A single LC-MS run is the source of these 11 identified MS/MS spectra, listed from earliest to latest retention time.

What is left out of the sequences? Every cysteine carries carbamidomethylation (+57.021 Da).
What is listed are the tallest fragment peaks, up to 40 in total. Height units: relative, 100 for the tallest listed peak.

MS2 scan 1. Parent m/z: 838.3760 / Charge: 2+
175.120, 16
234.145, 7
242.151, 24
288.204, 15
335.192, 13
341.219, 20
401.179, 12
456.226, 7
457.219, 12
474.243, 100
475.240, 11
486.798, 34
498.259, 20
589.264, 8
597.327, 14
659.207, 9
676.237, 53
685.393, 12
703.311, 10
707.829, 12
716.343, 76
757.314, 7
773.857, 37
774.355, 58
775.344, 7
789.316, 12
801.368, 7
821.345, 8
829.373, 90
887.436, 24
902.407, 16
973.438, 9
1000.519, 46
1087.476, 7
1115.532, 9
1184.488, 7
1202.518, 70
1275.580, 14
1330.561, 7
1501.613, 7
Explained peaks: {"175.120": "y1 +R", "474.243": "y4 +QGN", "589.264": "y5 +D", "703.311": "y6 +N", "774.355": "y7 +A", "887.436": "y8 +I", "1000.519": "y9 +I", "1115.532": "y10 +D", "1275.580": "y11 +C", "716.343": "y12²⁺ +R", "773.857": "y13²⁺ +D", "401.179": "b3 +EDR", "676.237": "b5 +CD", "789.316": "b6 +I", "902.407": "b7 +I", "973.438": "b8 +A", "1087.476": "b9 +N", "1202.518": "b10 +D", "1330.561": "b11 +Q", "1501.613": "b13 +GN", "457.219": "y4-NH3", "757.314": "y7-NH3", "707.829": "y12-NH3²⁺", "659.207": "b5-NH3", "1184.488": "b10-H2O", "829.373": "precursor-H2O²⁺"}
Best match: EDRCDIIANDQGNR
ID confidence: 99%
Not ruled out: nothing close
Precursor mass error: -0.3 ppm | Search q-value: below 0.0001 | Observed mass: 1674.737 Da

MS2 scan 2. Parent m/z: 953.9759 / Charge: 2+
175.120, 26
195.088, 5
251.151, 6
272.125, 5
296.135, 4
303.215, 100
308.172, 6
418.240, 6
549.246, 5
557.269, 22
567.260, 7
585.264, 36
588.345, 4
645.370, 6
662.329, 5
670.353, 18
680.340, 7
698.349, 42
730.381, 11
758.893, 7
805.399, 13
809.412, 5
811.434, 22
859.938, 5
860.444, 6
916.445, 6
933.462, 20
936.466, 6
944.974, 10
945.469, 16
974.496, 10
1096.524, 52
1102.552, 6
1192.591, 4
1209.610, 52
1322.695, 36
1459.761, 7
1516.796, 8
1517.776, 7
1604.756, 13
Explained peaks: {"175.120": "y1 +R", "303.215": "y2 +K", "418.240": "y3 +D", "588.345": "y5 +GI", "645.370": "y6 +G", "805.399": "y7 +C", "933.462": "y8 +Q", "1096.524": "y9 +Y", "1209.610": "y10 +I", "1322.695": "y11 +L", "1459.761": "y12 +H", "730.381": "y12²⁺", "758.893": "y13²⁺ +G", "809.412": "y14²⁺ +T", "859.938": "y15²⁺ +T", "585.264": "b6", "698.349": "b7 +L", "811.434": "b8 +I", "974.496": "b9 +Y", "1102.552": "b10 +Q", "1604.756": "b15", "1192.591": "y10-NH3", "272.125": "b3-H2O", "567.260": "b6-H2O", "680.340": "b7-H2O", "557.269": "a6", "670.353": "a7", "944.974": "precursor-H2O²⁺", "945.469": "precursor-NH3²⁺", "195.088": "internal-GH", "251.151": "internal-HL", "296.135": "internal-TGH", "308.172": "internal-GHL", "860.444": "y15²⁺+i"}
Best match: STTTGHLIYQCGGIDKR
ID confidence: 99%
Not ruled out: nothing close
Precursor mass error: +0.3 ppm | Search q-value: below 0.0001 | Observed mass: 1905.937 Da

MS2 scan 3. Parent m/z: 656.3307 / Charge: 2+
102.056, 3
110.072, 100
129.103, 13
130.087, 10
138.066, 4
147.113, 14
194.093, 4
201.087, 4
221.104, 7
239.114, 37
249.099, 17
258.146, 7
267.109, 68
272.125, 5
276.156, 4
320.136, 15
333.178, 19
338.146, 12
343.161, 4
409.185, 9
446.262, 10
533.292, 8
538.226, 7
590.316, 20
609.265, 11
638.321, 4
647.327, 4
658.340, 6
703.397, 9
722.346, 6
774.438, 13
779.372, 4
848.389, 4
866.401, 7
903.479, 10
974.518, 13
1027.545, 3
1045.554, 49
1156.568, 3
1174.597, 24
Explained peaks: {"147.113": "y1 +K", "276.156": "y2 +E", "333.178": "y3 +G", "446.262": "y4 +L", "533.292": "y5 +S", "590.316": "y6 +G", "703.397": "y7 +L", "774.438": "y8 +A", "903.479": "y9 +E", "974.518": "y10 +A", "1045.554": "y11 +A", "1174.597": "y12 +E", "267.109": "b2 +HE", "338.146": "b3 +A", "409.185": "b4 +A", "538.226": "b5 +E", "609.265": "b6 +A", "722.346": "b7 +L", "779.372": "b8 +G", "866.401": "b9 +S", "129.103": "y1-H2O", "130.087": "y1-NH3", "258.146": "y2-H2O", "1027.545": "y11-H2O", "249.099": "b2-H2O", "320.136": "b3-H2O", "848.389": "b9-H2O", "239.114": "a2", "647.327": "precursor-H2O²⁺", "201.087": "internal-EA", "272.125": "internal-EAA", "343.161": "internal-AAEA", "102.056": "imm. E", "110.072": "imm. H"}
Best match: HEAAEALGSLGEK
ID confidence: 99%
Not ruled out: nothing close
Precursor mass error: +0.2 ppm | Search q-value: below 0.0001 | Observed mass: 1310.647 Da

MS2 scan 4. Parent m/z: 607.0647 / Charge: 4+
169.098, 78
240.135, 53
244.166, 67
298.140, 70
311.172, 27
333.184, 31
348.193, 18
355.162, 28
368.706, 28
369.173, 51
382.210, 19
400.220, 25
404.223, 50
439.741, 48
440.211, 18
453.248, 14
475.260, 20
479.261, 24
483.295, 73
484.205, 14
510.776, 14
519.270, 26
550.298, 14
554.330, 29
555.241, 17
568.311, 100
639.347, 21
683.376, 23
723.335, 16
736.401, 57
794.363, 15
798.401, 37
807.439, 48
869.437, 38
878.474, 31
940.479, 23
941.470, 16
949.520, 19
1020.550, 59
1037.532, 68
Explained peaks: {"244.166": "y2 +PK", "483.295": "y5 +PAA", "554.330": "y6 +A", "683.376": "y7 +E", "798.401": "y8 +D", "869.437": "y9 +A", "940.479": "y10 +A", "1037.532": "y11 +P", "519.270": "y11²⁺", "400.220": "b4", "568.311": "b6 +PA", "333.184": "b7²⁺ +P", "736.401": "b8 +A", "368.706": "b8²⁺", "807.439": "b9 +A", "404.223": "b9²⁺", "878.474": "b10 +A", "439.741": "b10²⁺", "949.520": "b11 +A", "475.260": "b11²⁺", "1020.550": "b12 +A", "510.776": "b12²⁺", "240.135": "b2-H2O", "311.172": "b3-H2O", "382.210": "b4-H2O", "479.261": "b5-H2O", "550.298": "b6-H2O", "169.098": "internal-AP", "298.140": "internal-PAE", "355.162": "internal-PAAD", "453.248": "internal-PAAAAA", "484.205": "internal-PAADE", "555.241": "internal-PAADEA"}
Best match: KEAAPAPAAAAAPAEAPAADEAPAAPK
ID confidence: 99%
Not ruled out: nothing close
Precursor mass error: +0.5 ppm | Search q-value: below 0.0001 | Observed mass: 2424.230 Da

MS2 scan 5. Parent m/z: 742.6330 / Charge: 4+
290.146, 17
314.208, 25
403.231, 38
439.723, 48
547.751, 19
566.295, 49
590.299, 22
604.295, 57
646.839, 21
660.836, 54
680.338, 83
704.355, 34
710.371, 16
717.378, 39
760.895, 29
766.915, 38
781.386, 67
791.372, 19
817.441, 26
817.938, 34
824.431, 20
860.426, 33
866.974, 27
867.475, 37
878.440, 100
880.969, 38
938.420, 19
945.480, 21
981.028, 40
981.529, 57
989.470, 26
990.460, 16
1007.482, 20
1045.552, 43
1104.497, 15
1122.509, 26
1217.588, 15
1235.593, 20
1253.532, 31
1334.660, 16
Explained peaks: {"290.146": "y2 +DR", "403.231": "y3 +L", "566.295": "y4 +Y", "680.338": "y5 +N", "781.386": "y6 +T", "878.440": "y7 +P", "439.723": "y7²⁺", "1007.482": "y8 +E", "1122.509": "y9 +D", "1235.593": "y10 +L", "1334.660": "y11 +V", "717.378": "y24⁴⁺", "314.208": "b3 +TVL", "704.355": "b12²⁺", "760.895": "b13²⁺ +L", "817.441": "b14²⁺ +I", "866.974": "b15²⁺ +V", "981.028": "b17²⁺ +LD", "1045.552": "b18²⁺ +E", "860.426": "y7-H2O", "989.470": "y8-H2O", "990.460": "y8-NH3", "1104.497": "y9-H2O", "1217.588": "y10-H2O", "817.938": "b14²⁺+i", "867.475": "b15²⁺+i", "981.529": "b17²⁺+i"}
Best match: TVLAACSWQRPHLIVLDEPTNYLDR
ID confidence: 99%
Not ruled out: nothing close
Precursor mass error: -1.5 ppm | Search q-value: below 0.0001 | Observed mass: 2966.503 Da

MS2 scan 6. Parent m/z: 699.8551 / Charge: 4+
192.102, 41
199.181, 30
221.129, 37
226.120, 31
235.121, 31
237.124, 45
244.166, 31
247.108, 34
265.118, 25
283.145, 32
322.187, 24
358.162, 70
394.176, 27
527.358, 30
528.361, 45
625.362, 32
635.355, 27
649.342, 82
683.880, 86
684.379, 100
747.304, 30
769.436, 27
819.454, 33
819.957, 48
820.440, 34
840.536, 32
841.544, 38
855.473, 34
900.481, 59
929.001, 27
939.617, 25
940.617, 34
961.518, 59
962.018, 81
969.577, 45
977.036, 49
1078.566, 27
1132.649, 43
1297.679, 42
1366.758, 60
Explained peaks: {"969.577": "y9", "1132.649": "y10 +Y", "635.355": "y11²⁺ +H", "1366.758": "y12 +P", "683.880": "y12²⁺", "819.454": "y15²⁺ +TGL", "977.036": "y18²⁺ +PFA", "265.118": "b2 +YT", "747.304": "b6", "247.108": "b2-H2O", "394.176": "b3-H2O", "237.124": "a2", "684.379": "y12²⁺+i", "819.957": "y15²⁺+i"}
Best match: YTFYDGPPFATGLPHYGHLLTSTIK
ID confidence: 90%
Not ruled out: nothing close
Precursor mass error: -1.6 ppm | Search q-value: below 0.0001 | Observed mass: 2795.391 Da

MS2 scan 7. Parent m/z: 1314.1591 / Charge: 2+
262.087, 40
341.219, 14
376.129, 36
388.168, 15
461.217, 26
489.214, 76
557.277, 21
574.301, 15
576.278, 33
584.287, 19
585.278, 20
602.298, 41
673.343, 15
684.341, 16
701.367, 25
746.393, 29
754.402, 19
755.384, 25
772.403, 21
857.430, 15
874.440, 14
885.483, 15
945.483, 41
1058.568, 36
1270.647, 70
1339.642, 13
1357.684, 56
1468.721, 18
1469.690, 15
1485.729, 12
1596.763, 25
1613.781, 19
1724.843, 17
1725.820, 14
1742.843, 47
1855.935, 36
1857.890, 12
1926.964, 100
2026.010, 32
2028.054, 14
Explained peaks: {"576.278": "y4", "746.393": "y6 +GL", "874.440": "y7 +Q", "945.483": "y8 +A", "1058.568": "y9 +I", "1485.729": "y13", "1613.781": "y14 +Q", "1742.843": "y15 +E", "1855.935": "y16 +I", "1926.964": "y17 +A", "2026.010": "y18 +V", "262.087": "b2 +TC", "376.129": "b3 +N", "489.214": "b4 +L", "602.298": "b5 +L", "701.367": "b6 +V", "772.403": "b7 +A", "885.483": "b8 +I", "1270.647": "b11 +EQQ", "1357.684": "b12 +S", "857.430": "y7-NH3", "1468.721": "y13-NH3", "1596.763": "y14-NH3", "1724.843": "y15-H2O", "1725.820": "y15-NH3", "584.287": "b5-H2O", "585.278": "b5-NH3", "684.341": "b6-NH3", "754.402": "b7-H2O", "755.384": "b7-NH3", "461.217": "a4", "574.301": "a5", "341.219": "internal-NLL", "388.168": "internal-CNL"}
Best match: TCNLLVAIEQQSPDIAQGLHYEK
ID confidence: 99%
Not ruled out: nothing close
Precursor mass error: -0.9 ppm | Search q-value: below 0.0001 | Observed mass: 2626.304 Da

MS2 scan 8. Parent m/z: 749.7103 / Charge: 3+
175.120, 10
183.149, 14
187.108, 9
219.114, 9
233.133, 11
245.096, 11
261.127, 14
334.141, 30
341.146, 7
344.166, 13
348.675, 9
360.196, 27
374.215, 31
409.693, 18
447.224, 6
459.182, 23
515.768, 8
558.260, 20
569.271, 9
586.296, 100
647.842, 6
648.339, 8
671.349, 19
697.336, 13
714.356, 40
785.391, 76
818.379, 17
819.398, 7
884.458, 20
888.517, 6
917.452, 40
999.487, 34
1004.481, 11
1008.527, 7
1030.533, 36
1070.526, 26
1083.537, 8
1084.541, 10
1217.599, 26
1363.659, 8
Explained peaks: {"175.120": "y1 +R", "374.215": "y3 +QA", "586.296": "y5 +PD", "714.356": "y6 +Q", "785.391": "y7 +A", "884.458": "y8 +V", "999.487": "y9 +D", "1070.526": "y10 +A", "1217.599": "y11 +F", "261.127": "b2 +M[Oxidation]I", "360.196": "b3 +V", "818.379": "b7", "917.452": "b8 +V", "1030.533": "b9 +I", "1363.659": "b12 +FAD", "569.271": "y5-NH3", "348.675": "y6-H2O²⁺", "233.133": "a2", "219.114": "internal-FA", "245.096": "internal-PM[Oxidation]", "334.141": "internal-FAD", "341.146": "internal-QPD", "344.166": "internal-VPM[Oxidation]", "447.224": "internal-IFAD", "558.260": "internal-PM[Oxidation]VDV", "671.349": "internal-PM[Oxidation]VDVI"}
Best match: M[Oxidation]IVPM[Oxidation]VDVIFADVAQPDQAR
ID confidence: 99%
Not ruled out: nothing close
Precursor mass error: +0.7 ppm | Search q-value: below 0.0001 | Observed mass: 2246.109 Da

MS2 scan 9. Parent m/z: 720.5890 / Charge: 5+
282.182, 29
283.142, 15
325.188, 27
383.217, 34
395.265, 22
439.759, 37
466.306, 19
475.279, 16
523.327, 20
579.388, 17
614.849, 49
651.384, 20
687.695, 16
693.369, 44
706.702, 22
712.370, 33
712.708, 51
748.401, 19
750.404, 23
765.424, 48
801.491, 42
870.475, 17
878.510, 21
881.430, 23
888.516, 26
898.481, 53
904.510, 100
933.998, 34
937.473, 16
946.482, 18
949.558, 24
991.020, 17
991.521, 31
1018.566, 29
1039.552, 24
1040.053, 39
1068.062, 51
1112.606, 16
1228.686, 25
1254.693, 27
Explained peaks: {"801.491": "y7", "888.516": "y8 +S", "1112.606": "y10 +SH", "1254.693": "y12 +AA", "898.481": "y17²⁺", "933.998": "y18²⁺ +A", "991.020": "y19²⁺ +N", "1039.552": "y20²⁺ +P", "693.369": "y20³⁺", "1068.062": "y21²⁺ +G", "712.370": "y21³⁺", "282.182": "b3 +AIP", "395.265": "b4 +L", "466.306": "b5 +A", "579.388": "b6 +I", "949.558": "b9 +QQN", "283.142": "internal-PNA", "523.327": "internal-PLAIQ", "651.384": "internal-PLAIQQ", "712.708": "y21³⁺+i", "991.521": "y19²⁺+i", "1040.053": "y20²⁺+i"}
Best match: AIPLAIQQNLASMLGPNAGSFHIAASHSPFLSLPK
ID confidence: 90%
Not ruled out: nothing close
Precursor mass error: -1.2 ppm | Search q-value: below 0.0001 | Observed mass: 3597.909 Da

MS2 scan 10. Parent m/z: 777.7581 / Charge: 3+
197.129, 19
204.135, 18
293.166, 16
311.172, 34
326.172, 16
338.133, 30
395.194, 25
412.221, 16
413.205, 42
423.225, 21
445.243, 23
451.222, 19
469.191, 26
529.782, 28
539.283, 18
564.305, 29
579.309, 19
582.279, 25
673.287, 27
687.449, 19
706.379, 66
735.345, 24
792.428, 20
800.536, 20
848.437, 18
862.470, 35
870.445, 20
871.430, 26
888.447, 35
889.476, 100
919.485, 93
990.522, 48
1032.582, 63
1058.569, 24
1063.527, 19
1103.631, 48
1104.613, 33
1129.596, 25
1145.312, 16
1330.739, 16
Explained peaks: {"204.135": "y2 +GK", "579.309": "y5 +VEF", "792.428": "y7 +NV", "889.476": "y8 +P", "445.243": "y8²⁺", "990.522": "y9 +T", "1103.631": "y10 +L", "1330.739": "y13 +GAV", "888.447": "b8", "1058.569": "b10 +IG", "1129.596": "b11 +A", "338.133": "b3-NH3", "451.222": "b4-NH3", "564.305": "b5-NH3", "870.445": "b8-H2O", "871.430": "b8-NH3", "311.172": "internal-PNV", "412.221": "internal-TPNV", "539.283": "internal-PNVVE"}
Best match: QPELISGYIGAVLTPNVVEFGK
ID confidence: 90%
Not ruled out: nothing close
Precursor mass error: +0.1 ppm | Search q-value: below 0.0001 | Observed mass: 2330.252 Da

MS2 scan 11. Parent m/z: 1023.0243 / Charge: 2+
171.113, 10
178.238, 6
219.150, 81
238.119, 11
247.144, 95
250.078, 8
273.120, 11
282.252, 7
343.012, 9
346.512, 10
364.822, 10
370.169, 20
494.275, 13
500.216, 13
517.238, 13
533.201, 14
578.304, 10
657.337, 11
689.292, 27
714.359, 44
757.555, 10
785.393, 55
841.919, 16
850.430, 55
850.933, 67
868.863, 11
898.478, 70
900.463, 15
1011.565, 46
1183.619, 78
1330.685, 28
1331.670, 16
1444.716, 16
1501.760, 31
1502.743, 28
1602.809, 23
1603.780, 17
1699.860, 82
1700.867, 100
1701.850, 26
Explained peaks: {"494.275": "y4", "657.337": "y5 +Y", "714.359": "y6 +G", "785.393": "y7 +A", "898.478": "y8 +L", "1011.565": "y9 +I", "1183.619": "y11 +GD", "1330.685": "y12 +F", "1444.716": "y13 +N", "1501.760": "y14 +G", "1602.809": "y15 +T", "1699.860": "y16 +P", "850.430": "y16²⁺", "247.144": "b2 +FV", "841.919": "y16-NH3²⁺", "219.150": "a2", "273.120": "internal-TGN", "850.933": "y16²⁺+i", "1700.867": "y16+i"}
Best match: FVVPTGNFGDILAGYFATR
ID confidence: 99%
Not ruled out: nothing close
Precursor mass error: -3.8 ppm | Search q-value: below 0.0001 | Observed mass: 2044.034 Da

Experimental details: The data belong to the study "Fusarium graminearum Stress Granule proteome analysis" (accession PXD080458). The specimen is from Fusarium graminearum. Sample details: extract: stress granule-enriched fraction. Enzymatic digestion was performed using trypsin. The experiment used Q Exactive as its mass spectrometer.